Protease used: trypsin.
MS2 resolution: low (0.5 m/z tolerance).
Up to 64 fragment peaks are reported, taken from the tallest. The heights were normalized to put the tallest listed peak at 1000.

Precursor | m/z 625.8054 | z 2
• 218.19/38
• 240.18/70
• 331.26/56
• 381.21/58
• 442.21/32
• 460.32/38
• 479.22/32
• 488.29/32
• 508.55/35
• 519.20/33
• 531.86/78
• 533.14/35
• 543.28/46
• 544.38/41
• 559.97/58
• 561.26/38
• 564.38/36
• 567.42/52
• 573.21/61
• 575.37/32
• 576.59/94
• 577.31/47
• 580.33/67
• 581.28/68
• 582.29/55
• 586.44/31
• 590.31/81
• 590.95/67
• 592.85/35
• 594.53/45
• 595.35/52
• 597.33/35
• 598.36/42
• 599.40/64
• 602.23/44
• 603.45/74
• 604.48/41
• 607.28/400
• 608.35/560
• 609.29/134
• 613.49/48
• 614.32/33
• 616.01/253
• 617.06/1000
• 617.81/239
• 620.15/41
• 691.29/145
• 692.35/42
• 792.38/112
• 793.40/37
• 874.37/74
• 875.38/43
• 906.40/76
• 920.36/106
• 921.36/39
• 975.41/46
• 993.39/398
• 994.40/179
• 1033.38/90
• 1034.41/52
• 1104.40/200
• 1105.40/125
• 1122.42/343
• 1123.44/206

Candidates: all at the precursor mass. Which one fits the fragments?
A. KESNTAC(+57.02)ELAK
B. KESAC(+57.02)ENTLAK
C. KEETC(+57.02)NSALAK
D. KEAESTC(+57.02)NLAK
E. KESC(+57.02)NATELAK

Answer: A
Matched b and y ions per candidate: 14 for A, 11 for B, 12 for C, 10 for D and 10 for E.

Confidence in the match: 99%
Ion assignments: 218.19 (y2 +AK) | 331.26 (y3 +L) | 460.32 (y4 +E) | 620.15 (y5 +C(+57.02)) | 691.29 (y6 +A) | 792.38 (y7 +T) | 906.40 (y8 +N) | 993.39 (y9 +S) | 1122.42 (y10 +E) | 920.36 (b8) | 1033.38 (b9 +L) | 1104.40 (b10 +A) | 602.23 (y5-H2O) | 975.41 (y9-H2O) | 240.18 (b2-H2O) | 543.28 (b5-NH3) | 617.06 (parent-H2O²⁺) | 692.35 (y6 M+1) | 793.40 (y7 M+1) | 921.36 (b8 M+1) | 994.40 (y9 M+1) | 1034.41 (b9 M+1) | 1123.44 (y10 M+1)